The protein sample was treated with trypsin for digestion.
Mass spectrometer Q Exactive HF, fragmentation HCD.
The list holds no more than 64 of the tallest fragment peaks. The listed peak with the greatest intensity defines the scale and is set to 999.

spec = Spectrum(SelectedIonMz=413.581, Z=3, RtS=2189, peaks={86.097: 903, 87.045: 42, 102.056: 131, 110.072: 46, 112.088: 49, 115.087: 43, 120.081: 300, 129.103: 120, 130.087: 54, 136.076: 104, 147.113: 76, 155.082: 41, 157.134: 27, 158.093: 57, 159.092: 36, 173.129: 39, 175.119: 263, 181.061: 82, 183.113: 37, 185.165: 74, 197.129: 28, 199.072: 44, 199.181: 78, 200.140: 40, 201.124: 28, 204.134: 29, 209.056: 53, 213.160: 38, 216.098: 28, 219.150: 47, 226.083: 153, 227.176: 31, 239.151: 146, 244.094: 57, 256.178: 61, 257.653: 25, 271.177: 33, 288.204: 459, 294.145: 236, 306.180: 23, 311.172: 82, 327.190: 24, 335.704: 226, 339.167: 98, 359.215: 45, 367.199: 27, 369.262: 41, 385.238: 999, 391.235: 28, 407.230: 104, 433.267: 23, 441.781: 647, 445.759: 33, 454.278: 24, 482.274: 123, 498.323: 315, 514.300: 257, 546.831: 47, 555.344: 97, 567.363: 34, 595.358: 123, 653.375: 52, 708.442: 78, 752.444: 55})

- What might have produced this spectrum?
  ENLLVRPEIR
Confidence: very strong

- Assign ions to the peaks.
  86.097 = L/I immonium | 102.056 = a1 | 112.088 = R-NH3 immonium | 158.093 = y1-NH3 | 175.119 = y1 | 185.165 = internal LV-CO | 199.181 = internal LL-CO | 213.160 = internal LV | 216.098 = a2 | 226.083 = b2-H2O | 227.176 = internal LL | 244.094 = b2 | 256.178 = internal VR | 257.653 = y4 2+ | 271.177 = y2-NH3 | 288.204 = y2 | 327.190 = y5-NH3 2+ | 335.704 = y5 2+ | 339.167 = b3-H2O | 369.262 = internal LVR | 385.238 = y6 2+ | 433.267 = y7-NH3 2+ | 441.781 = y7 2+ | 482.274 = internal VRPE | 498.323 = y8 2+ | 514.300 = y4 | 546.831 = y9-NH3 2+ | 555.344 = y9 2+ | 653.375 = y5-NH3 | 752.444 = y6-NH3

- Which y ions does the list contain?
  y1, y2, y4, y5, y6, y7, y8 and y9.

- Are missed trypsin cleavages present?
  Zero missed sites.